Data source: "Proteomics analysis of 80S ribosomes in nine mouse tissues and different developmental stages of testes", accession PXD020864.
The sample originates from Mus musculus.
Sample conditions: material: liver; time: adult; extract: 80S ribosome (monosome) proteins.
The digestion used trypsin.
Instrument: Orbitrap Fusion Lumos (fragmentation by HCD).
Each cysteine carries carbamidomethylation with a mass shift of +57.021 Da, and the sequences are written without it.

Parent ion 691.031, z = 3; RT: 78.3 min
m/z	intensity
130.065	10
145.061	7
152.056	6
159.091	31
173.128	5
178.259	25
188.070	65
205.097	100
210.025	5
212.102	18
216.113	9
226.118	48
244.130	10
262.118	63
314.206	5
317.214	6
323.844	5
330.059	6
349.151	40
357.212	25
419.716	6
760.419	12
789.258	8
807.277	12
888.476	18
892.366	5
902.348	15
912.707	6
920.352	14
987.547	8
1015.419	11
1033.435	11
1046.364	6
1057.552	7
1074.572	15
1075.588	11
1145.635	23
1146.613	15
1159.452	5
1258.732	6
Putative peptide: (+43.01)-TVLMNPNIASVQTNEVGLK, 90%
Mods: carbamylation on the N-terminus
Elemental formula: C88H151N25O30S
Theoretical neutral mass: 2070.0779 Da
Bonds covered: 9 of 18
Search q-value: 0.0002
Protein: Carbamoyl-phosphate synthase [ammonia], mitochondrial (Cps1, Q8C196)
Protein positions: 459-477
Organism: Mus musculus
Fragment ions: 145.06 b1+, 226.12 b2-H2O+, 244.13 b2+, 317.21 y3+, 357.21 b3+, 760.42 y7+, 888.48 y8+, 987.55 y9+, 1057.55 y10-NH3+, 1074.57 y10+, 1145.64 y11+